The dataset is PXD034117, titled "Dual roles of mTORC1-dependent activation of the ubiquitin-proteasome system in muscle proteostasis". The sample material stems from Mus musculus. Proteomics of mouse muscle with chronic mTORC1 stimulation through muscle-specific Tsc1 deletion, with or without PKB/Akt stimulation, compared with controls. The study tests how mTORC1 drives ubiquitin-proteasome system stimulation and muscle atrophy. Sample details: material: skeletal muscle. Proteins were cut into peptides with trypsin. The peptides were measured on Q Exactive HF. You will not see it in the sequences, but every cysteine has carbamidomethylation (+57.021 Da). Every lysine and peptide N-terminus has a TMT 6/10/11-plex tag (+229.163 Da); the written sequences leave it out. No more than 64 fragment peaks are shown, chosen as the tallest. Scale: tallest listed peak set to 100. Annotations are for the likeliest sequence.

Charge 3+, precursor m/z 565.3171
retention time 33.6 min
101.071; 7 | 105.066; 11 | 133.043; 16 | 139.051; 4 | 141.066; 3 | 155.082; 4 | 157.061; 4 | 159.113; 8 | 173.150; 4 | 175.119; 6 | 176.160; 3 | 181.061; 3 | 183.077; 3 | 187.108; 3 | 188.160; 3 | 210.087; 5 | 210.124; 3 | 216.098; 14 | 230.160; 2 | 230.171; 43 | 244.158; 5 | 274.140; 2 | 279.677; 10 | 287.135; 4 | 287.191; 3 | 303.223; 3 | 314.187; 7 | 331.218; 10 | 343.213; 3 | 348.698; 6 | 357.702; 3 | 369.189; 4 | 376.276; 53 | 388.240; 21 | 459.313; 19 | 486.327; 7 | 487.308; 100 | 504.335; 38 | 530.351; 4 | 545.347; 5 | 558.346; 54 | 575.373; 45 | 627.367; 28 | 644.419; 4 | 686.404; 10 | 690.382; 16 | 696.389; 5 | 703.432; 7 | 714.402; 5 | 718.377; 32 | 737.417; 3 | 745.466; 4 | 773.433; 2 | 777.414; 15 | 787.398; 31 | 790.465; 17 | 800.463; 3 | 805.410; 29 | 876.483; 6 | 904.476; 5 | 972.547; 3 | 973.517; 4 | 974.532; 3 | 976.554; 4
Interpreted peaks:
376.276 y1 +K
504.335 y2 +Q
575.373 y3 +A
703.432 y4 +Q
790.465 y5 +S
331.218 b1 +T
388.240 b2 +G
487.308 b3 +V
558.346 b4 +A
718.377 b5 +C
805.410 b6 +S
904.476 b7 +V
486.327 y2-H2O
244.158 y2-NH3^2+
279.677 y3-NH3^2+
686.404 y4-NH3
773.433 y5-NH3
787.398 b6-H2O
303.223 a1
459.313 a3
530.351 a4
690.382 a5
777.414 a6
876.483 a7
159.113 int. SV-CO
187.108 int. SV
216.098 int. SQ
274.140 int. SVS
287.135 int. SQA
101.071 immonium Q
133.043 immonium C(cam)
230.171 cleaved tag
Putative peptide: TGVACSVSQAQK 99%
Mods: only the fixed ones; Mass error: +3.6 ppm; Matched intensity: 80%; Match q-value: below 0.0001; Precursor neutral mass: 1692.929 Da; Order not fixed by the main ion series: none
Probable co-eluting peptide: TITVTPNR (2+), giving y1 175.119, b3 545.347, b4 644.419, b5 745.466, y7 800.463